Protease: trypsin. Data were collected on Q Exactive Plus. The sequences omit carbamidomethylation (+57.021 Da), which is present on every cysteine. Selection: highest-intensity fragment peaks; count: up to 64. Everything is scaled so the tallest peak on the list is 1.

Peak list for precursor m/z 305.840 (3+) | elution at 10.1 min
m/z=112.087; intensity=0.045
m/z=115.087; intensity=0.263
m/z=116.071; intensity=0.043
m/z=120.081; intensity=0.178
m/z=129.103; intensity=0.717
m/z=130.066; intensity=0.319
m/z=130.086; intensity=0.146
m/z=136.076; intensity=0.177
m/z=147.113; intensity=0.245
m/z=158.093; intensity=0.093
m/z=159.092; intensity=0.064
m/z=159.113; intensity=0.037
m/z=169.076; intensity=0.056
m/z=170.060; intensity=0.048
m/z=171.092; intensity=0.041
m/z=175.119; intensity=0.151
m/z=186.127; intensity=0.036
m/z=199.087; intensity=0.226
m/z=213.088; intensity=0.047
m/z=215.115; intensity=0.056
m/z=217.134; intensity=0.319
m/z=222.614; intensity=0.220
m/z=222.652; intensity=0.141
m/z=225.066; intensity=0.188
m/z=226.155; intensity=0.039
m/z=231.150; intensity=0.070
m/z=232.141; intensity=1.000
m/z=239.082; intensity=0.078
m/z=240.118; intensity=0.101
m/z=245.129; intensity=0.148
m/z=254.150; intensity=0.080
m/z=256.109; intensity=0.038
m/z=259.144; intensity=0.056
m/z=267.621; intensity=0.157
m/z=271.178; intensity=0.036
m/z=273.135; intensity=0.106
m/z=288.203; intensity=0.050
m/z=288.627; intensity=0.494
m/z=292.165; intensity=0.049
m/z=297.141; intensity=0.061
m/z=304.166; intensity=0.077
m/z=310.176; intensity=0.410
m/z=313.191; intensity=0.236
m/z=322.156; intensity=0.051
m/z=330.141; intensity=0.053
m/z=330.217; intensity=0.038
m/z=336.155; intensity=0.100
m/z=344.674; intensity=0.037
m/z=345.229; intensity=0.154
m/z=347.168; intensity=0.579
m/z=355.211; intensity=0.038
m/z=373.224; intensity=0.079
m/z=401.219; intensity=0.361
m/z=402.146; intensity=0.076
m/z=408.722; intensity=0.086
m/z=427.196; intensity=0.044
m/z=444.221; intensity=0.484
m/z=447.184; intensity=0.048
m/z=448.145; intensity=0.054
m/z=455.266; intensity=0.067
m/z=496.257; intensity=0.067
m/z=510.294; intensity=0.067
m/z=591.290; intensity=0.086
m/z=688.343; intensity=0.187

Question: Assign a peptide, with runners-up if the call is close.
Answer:
1. VKPFPDGR	99%

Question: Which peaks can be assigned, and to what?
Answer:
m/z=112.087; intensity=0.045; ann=imm R-NH3
m/z=115.087; intensity=0.263; ann=?
m/z=116.071; intensity=0.043; ann=?
m/z=120.081; intensity=0.178; ann=imm F
m/z=129.103; intensity=0.717; ann=?
m/z=130.066; intensity=0.319; ann=?
m/z=130.086; intensity=0.146; ann=?
m/z=136.076; intensity=0.177; ann=?
m/z=147.113; intensity=0.245; ann=?
m/z=158.093; intensity=0.093; ann=y1-NH3
m/z=159.092; intensity=0.064; ann=?
m/z=159.113; intensity=0.037; ann=?
m/z=169.076; intensity=0.056; ann=?
m/z=170.060; intensity=0.048; ann=?
m/z=171.092; intensity=0.041; ann=?
m/z=175.119; intensity=0.151; ann=y1
m/z=186.127; intensity=0.036; ann=?
m/z=199.087; intensity=0.226; ann=?
m/z=213.088; intensity=0.047; ann=?
m/z=215.115; intensity=0.056; ann=y2-NH3
m/z=217.134; intensity=0.319; ann=?
m/z=222.614; intensity=0.220; ann=y4^2
m/z=222.652; intensity=0.141; ann=?
m/z=225.066; intensity=0.188; ann=?
m/z=226.155; intensity=0.039; ann=?
m/z=231.150; intensity=0.070; ann=?
m/z=232.141; intensity=1.000; ann=y2
m/z=239.082; intensity=0.078; ann=?
m/z=240.118; intensity=0.101; ann=?
m/z=245.129; intensity=0.148; ann=?
m/z=254.150; intensity=0.080; ann=?
m/z=256.109; intensity=0.038; ann=?
m/z=259.144; intensity=0.056; ann=?
m/z=267.621; intensity=0.157; ann=?
m/z=271.178; intensity=0.036; ann=?
m/z=273.135; intensity=0.106; ann=?
m/z=288.203; intensity=0.050; ann=?
m/z=288.627; intensity=0.494; ann=?
m/z=292.165; intensity=0.049; ann=?
m/z=297.141; intensity=0.061; ann=?
m/z=304.166; intensity=0.077; ann=?
m/z=310.176; intensity=0.410; ann=?
m/z=313.191; intensity=0.236; ann=?
m/z=322.156; intensity=0.051; ann=?
m/z=330.141; intensity=0.053; ann=y3-NH3
m/z=330.217; intensity=0.038; ann=?
m/z=336.155; intensity=0.100; ann=?
m/z=344.674; intensity=0.037; ann=y6^2
m/z=345.229; intensity=0.154; ann=?
m/z=347.168; intensity=0.579; ann=y3
m/z=355.211; intensity=0.038; ann=?
m/z=373.224; intensity=0.079; ann=internal KPF
m/z=401.219; intensity=0.361; ann=?
m/z=402.146; intensity=0.076; ann=?
m/z=408.722; intensity=0.086; ann=y7^2
m/z=427.196; intensity=0.044; ann=y4-NH3
m/z=444.221; intensity=0.484; ann=y4
m/z=447.184; intensity=0.048; ann=?
m/z=448.145; intensity=0.054; ann=?
m/z=455.266; intensity=0.067; ann=b4-NH3
m/z=496.257; intensity=0.067; ann=?
m/z=510.294; intensity=0.067; ann=?
m/z=591.290; intensity=0.086; ann=y5
m/z=688.343; intensity=0.187; ann=y6